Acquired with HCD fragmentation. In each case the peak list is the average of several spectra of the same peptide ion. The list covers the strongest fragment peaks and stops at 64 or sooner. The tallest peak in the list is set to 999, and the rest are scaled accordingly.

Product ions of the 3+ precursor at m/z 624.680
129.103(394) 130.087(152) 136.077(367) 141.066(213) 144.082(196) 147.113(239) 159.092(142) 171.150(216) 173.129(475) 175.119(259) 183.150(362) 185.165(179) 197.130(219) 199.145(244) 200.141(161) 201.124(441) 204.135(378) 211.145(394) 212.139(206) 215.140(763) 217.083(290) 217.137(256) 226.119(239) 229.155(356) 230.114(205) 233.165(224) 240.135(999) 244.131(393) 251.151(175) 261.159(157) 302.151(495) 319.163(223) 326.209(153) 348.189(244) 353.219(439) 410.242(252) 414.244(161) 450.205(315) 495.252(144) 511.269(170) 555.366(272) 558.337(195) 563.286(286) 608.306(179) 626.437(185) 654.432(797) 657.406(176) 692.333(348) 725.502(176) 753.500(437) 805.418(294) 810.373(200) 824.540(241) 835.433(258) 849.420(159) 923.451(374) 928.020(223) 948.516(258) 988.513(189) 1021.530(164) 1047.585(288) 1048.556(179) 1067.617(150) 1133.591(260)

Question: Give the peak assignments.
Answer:
147.11  y1+
204.14  y2+
319.16  y3+
450.21  y4+
563.29  y5+
692.33  y6+
805.42  y7+
555.37  b5+
654.43  b6+
753.50  b7+
824.54  b8+
1067.62  b10+
129.10  y1-H2O+
130.09  y1-NH3+
626.44  a6+
725.50  a7+

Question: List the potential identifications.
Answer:
  LRLTAVVANELEIMDGK: 99%

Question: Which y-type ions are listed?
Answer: y1, y2, y3, y4, y5, y6 and y7.

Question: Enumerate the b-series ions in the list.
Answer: b5, b6, b7, b8 and b10.